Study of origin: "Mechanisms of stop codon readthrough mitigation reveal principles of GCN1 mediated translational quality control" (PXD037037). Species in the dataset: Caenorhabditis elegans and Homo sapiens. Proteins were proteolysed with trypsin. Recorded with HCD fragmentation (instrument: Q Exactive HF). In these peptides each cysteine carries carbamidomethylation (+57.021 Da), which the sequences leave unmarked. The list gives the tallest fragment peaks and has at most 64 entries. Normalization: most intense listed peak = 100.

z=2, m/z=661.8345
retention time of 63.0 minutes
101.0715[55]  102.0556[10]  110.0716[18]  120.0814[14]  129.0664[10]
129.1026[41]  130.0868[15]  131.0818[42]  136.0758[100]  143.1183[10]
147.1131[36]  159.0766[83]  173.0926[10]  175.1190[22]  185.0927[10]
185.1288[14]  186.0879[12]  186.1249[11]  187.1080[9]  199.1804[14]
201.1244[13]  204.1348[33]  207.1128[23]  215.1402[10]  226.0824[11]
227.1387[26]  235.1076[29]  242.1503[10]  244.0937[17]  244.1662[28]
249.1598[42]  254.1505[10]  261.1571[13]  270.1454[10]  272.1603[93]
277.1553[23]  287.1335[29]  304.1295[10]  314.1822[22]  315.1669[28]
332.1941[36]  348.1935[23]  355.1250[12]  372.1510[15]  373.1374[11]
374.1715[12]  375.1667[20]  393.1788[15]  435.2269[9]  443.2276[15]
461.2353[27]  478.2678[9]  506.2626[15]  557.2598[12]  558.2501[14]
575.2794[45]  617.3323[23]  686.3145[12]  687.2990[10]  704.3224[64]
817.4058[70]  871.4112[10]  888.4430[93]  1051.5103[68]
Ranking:
#1 SAIYAIENEQGK	0.99
Formula: C57H91N15O21
Backbone bonds with an ion: 10 of 11
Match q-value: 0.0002
Species: Caenorhabditis elegans
Order not shown by the fragments: S1-A2
Fragment ions:
147.1131: y1
204.1348: y2
332.1941: y3
461.2353: y4
575.2794: y5
704.3224: y6
817.4058: y7
888.4430: y8
1051.5103: y9
159.0766: b2
272.1603: b3
435.2269: b4
506.2626: b5
129.1026: y1-H2O
130.0868: y1-NH3
186.1249: y2-H2O
187.1080: y2-NH3
314.1822: y3-H2O
315.1669: y3-NH3
443.2276: y4-H2O
558.2501: y5-NH3
686.3145: y6-H2O
687.2990: y6-NH3
871.4112: y8-NH3
254.1505: b3-H2O
131.0818: a2
244.1662: a3
478.2678: a5
185.1288: int. AI
186.0879: int. QG
207.1128: int. YA-CO
226.0824: int. EN-H2O
235.1076: int. YA
244.0937: int. EN
249.1598: int. IY-CO
277.1553: int. IY
348.1935: int. AIY
355.1250: int. ENE-H2O
372.1510: int. NEQ
373.1374: int. ENE
101.0715: imm Q
102.0556: imm E
136.0758: imm Y